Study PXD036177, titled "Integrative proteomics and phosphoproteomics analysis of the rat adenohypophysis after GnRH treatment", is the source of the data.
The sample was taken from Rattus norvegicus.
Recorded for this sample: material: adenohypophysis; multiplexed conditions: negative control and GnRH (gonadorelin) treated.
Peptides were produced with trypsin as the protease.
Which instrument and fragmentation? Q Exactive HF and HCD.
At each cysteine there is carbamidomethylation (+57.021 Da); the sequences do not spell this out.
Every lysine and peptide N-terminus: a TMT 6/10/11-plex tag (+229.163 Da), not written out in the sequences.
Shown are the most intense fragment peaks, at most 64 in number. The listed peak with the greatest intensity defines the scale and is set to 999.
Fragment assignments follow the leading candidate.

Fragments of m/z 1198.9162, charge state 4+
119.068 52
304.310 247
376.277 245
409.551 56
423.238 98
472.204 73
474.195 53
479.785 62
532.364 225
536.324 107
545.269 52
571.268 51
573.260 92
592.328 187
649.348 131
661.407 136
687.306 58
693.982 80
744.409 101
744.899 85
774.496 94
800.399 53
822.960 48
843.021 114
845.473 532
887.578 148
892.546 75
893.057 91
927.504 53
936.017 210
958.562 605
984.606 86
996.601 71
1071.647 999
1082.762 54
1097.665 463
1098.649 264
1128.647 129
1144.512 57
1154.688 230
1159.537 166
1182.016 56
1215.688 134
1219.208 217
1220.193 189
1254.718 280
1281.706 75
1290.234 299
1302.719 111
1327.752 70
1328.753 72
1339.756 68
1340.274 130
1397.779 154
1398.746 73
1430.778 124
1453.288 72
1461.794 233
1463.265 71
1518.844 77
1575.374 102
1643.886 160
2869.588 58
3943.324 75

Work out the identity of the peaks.
- y1, 376.277
- y3, 532.364
- y4, 661.407
- y5, 774.496
- y6, 887.578
- y10, 1327.752
- y11(2+), 843.021
- y12(2+), 892.546
- y14(2+), 984.606
- y16(2+), 1097.665
- y17(2+), 1154.688
- y18(2+), 1219.208
- y19(2+), 1254.718
- y20(2+), 1290.234
- y21(2+), 1339.756
- y23(2+), 1461.794
- y25(2+), 1575.374
- b3, 592.328
- b4, 649.348
- b6, 845.473
- b7, 958.562
- b8, 1071.647
- b9, 1128.647
- b10, 1215.688
- b11, 1302.719
- b12, 1430.778
- b15, 1643.886
- y20-NH3(2+), 1281.706
- y23-NH3(2+), 1453.288
- int(NIED), 472.204
- y10 M+1, 1328.753

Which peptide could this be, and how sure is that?
SFQGPVLIGSSQGGVNIEDVAAENPEAIVKEPVDIIEGVK
ID confidence: 0.99

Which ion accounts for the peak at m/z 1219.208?
m/z 1219.208 is y18(2+): the last 18 residues (ENPEAIVKEPVDIIEGVK), charge 2+.

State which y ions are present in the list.
y1, y3, y4, y5, y6, y10, y11, y12, y14, y16, y17, y18, y19, y20, y21, y23 and y25.

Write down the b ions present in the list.
b3, b4, b6, b7, b8, b9, b10, b11, b12 and b15.